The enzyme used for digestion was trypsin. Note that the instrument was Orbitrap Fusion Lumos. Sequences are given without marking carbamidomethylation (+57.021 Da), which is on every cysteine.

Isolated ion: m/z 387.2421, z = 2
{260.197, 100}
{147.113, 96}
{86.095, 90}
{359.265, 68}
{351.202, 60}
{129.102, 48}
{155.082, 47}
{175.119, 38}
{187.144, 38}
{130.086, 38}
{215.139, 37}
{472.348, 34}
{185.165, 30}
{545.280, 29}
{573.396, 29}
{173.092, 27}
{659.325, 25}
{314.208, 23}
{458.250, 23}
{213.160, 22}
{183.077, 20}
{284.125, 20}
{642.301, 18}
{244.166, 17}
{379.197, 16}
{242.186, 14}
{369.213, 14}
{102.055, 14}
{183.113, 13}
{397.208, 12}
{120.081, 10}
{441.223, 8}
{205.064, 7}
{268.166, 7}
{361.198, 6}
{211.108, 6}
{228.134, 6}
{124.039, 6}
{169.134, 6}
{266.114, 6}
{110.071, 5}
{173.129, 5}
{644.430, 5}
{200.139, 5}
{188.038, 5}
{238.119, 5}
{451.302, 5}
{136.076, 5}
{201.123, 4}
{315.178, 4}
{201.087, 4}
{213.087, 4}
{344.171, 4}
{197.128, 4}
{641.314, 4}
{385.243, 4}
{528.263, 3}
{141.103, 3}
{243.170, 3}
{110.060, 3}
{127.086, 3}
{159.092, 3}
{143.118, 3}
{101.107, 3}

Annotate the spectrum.
86.10 imm. L/I | 101.11 imm. K | 102.06 a1 | 129.10 y1-H2O | 130.09 y1-NH3 | 147.11 y1 | 173.09 a2 | 183.08 b2-H2O | 185.17 internal LV-CO | 187.14 internal TL-CO | 197.13 internal TL-H2O | 201.09 b2 | 213.16 internal LV | 215.14 internal TL | 242.19 y2-H2O | 243.17 y2-NH3 | 260.20 y2 | 284.13 b3-H2O | 314.21 y6-NH3++ | 359.27 y3 | 385.24 internal ATLV | 397.21 b4-H2O | 472.35 y4 | 573.40 y5 | 644.43 y6

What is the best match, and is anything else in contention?
EATLVLK
Estimated probability: 0.99

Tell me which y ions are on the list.
y1, y2, y3, y4, y5 and y6.

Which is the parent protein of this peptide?
Pseudouridine-5'-phosphatase (g.14114, A0A1B6G3U6, Cuerna arida), residues 100 to 106.

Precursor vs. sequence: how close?
The m/z calculates to 387.2420, so the error is +0.2 ppm.

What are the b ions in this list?
b2.